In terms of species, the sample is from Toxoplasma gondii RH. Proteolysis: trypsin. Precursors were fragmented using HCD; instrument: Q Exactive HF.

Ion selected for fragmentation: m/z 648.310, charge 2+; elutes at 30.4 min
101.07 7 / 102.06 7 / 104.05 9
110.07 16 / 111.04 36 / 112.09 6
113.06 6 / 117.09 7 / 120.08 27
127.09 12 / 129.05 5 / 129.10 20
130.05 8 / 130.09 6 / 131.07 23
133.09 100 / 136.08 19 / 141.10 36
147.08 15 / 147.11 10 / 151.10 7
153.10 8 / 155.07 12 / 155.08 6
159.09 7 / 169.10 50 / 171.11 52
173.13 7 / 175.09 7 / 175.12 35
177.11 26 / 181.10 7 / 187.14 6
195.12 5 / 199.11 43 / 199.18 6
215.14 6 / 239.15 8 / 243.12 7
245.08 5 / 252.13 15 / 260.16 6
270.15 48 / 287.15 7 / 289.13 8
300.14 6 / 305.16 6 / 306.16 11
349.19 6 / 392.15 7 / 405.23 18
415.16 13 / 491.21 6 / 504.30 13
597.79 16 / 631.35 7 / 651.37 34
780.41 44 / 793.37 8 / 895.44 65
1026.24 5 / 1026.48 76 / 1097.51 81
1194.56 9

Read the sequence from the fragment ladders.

Charge 2+ and m/z 648.310 put the neutral mass of the precursor at 1294.605 Da.

From the C-terminus, the y series, with water plus one proton (19.018) as its origin:
y1 175.12: +156.10 = R
y2 306.16: +131.04 = M
y3 405.23: +99.07 = V
y4 504.30: +99.07 = V
y5 651.37: +147.07 = F
y6 780.41: +129.04 = E
y7 895.44: +115.03 = D
y8 1026.48: +131.04 = M
y9 1097.51: +71.03 = A
y10 1194.56: +97.05 = P
From the last y ion to the intact peptide (MH+): 101.05 = T

We read the b series from the N-terminus, starting from a proton (1.007):
b2 199.11: +198.10 = possibly P + T
b3 270.15: +71.04 = A

Peptide: TPAMDEFVVMR | calculated mass: 1294.605 Da.

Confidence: 0.99
Interpreted peaks:
- 175.12: y1
- 306.16: y2
- 405.23: y3
- 504.30: y4
- 651.37: y5
- 780.41: y6
- 895.44: y7
- 1026.48: y8
- 1097.51: y9
- 1194.56: y10
- 597.79: y10++
- 199.11: b2
- 270.15: b3
- 289.13: y2-NH3
- 181.10: b2-H2O
- 252.13: b3-H2O
- 171.11: a2
- 141.10: internal PA-CO
- 169.10: internal PA
- 245.08: internal DE
- 300.14: internal PAM
- 392.15: internal DEF
- 415.16: internal PAMD
- 491.21: internal DEFV
- 102.06: immonium E
- 104.05: immonium M
- 112.09: immonium R-NH3
- 120.08: immonium F